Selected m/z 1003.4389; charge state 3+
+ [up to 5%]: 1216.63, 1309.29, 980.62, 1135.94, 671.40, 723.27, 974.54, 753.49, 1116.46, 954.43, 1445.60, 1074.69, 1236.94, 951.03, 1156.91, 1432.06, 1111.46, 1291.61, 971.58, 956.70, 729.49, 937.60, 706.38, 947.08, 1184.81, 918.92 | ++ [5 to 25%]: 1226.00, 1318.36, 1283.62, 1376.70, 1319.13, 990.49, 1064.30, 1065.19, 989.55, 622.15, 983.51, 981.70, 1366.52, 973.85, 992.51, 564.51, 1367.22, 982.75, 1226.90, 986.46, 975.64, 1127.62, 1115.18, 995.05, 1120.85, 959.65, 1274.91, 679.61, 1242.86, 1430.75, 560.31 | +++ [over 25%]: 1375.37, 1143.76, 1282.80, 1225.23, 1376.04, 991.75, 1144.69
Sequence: MQNADYGTYQC[Carbamidomethyl]FATN[Deamidated]DYGTSLSKPFK
Match probability: 85%
Lower-ranked matches: MQNADYGTYQ[Deamidated]C[Carbamidomethyl]FATNDYGTSLSKPFK (confidence 5%)
The site of the modification is ambiguous.
Modified residues: carbamidomethylation on C11 and deamidation on N15
Chemical formula: C132H190N32O45S2
Precursor mass error: -1.8 ppm
Intensity explained: 45%
Neutral mass: 3007.295 Da
Residues the ladder does not order: M1-Q2, Y9-Q10, C11-N15, Y17-K26
Fragment matches under the best match:
1127.62 → y10
564.51 → y10^2
622.15 → y11^2
918.92 → y16^2
1064.30 → y18^2
1115.18 → y19^2
1143.76 → y20^2
1225.23 → y21^2
1282.80 → y22^2
1318.36 → y23^2
1375.37 → y24^2
560.31 → b5
723.27 → b6

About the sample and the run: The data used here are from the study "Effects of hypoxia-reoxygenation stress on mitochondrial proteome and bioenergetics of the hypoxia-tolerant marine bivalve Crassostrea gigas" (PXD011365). Sample source (organism): Magallana gigas. Experimental condition: material: gill mitochondria; extract: phosphoprotein-enriched mitochondrial proteins. Digestion of the proteins employed trypsin. The method of fragmentation was CID. Low-resolution MS/MS; allow 0.5 m/z on fragment masses.